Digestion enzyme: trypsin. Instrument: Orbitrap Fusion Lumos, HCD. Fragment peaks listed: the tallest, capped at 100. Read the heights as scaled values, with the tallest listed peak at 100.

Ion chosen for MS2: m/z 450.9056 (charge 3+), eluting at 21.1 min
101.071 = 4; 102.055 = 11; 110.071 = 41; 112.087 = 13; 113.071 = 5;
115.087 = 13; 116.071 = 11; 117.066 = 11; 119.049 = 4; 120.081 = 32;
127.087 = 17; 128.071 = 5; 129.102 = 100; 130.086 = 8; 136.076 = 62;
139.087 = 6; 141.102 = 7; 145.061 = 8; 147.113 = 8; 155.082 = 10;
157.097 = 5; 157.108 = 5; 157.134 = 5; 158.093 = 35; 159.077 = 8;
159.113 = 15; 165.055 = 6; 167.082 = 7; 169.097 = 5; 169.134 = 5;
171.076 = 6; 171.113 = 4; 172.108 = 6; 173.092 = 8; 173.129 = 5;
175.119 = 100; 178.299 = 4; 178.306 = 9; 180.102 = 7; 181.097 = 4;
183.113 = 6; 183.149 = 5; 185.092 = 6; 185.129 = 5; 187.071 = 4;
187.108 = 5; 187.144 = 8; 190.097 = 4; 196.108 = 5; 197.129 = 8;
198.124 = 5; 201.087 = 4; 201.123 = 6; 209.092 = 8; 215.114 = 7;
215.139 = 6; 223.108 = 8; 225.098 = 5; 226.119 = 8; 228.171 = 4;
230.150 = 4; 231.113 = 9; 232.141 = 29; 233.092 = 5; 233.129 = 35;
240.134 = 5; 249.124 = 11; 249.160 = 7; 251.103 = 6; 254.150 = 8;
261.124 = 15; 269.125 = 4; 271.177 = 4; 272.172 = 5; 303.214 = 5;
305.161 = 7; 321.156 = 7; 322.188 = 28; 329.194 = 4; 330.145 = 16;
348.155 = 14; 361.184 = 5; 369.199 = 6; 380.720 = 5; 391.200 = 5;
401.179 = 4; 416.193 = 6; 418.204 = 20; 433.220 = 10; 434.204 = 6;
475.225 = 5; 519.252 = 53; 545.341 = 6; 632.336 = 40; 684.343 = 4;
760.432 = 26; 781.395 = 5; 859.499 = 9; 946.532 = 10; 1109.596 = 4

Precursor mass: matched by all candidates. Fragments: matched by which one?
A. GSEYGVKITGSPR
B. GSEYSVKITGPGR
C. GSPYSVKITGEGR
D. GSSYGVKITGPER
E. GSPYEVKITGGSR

C, sequence GSPYSVKITGEGR. Totals of matched b and y ions: 5 for A, 4 for B, 13 for C, 2 for D and 4 for E.

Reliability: 99%
What each peak is: 102.06: Imm-E; 112.09: Imm-R-NH3; 117.07: a2; 136.08: Imm-Y; 145.06: b2; 157.11: y1-H2O; 158.09: y1-NH3; 175.12: y1; 181.10: y3++; 215.11: y2-NH3; 232.14: y2; 330.15: internal SPY-H2O; 348.16: internal SPY; 361.18: y3; 380.72: y7++; 401.18: y4-NH3; 418.20: y4; 519.25: y5; 632.34: y6; 760.43: y7; 859.50: y8; 946.53: y9; 1109.60: y10